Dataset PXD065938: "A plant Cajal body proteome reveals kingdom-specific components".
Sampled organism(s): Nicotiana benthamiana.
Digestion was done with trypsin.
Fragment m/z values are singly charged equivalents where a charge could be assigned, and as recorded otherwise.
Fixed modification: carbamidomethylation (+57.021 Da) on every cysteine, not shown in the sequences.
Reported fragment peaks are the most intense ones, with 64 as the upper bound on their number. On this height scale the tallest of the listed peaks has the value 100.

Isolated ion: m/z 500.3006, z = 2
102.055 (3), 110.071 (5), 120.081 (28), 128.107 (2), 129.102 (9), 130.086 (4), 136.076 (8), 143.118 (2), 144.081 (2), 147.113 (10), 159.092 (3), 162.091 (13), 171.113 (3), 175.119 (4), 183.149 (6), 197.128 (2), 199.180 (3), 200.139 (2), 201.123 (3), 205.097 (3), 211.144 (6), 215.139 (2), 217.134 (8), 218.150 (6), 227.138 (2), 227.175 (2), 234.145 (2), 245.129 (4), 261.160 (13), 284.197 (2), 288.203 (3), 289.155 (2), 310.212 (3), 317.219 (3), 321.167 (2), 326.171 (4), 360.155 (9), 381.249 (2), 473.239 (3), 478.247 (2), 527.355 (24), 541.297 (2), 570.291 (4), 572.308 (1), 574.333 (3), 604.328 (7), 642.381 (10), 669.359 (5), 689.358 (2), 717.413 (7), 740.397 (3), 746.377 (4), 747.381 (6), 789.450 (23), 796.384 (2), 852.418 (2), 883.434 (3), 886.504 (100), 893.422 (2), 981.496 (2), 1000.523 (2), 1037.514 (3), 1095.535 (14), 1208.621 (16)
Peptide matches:
  IPFDPLVAK	0.90
Mods: none
Formula: C49H78N10O12
Mass error: +6.6 ppm
Intensity explained: 64%
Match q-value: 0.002
Order not shown by the fragments: none
Peak assignments: Imm-F at 120.081; y(1)-H2O at 129.102; y(1)-NH3 at 130.086; VA-CO internal at 143.118; y(1) at 147.113; VA internal at 171.113; a(2) at 183.149; y(2)-H2O at 200.139; y(2)-NH3 at 201.123; b(2) at 211.144; PF-CO internal at 217.134; y(2) at 218.150; PF internal at 245.129; LVA internal at 284.197; PLV internal at 310.212; y(3) at 317.219; DPL internal at 326.171; PFD internal at 360.155; PLVA internal at 381.249; b(4) at 473.239; y(5) at 527.355; b(5) at 570.291; y(6) at 642.381; PFDPLV internal at 669.359; y(7) at 789.450; y(8) at 886.504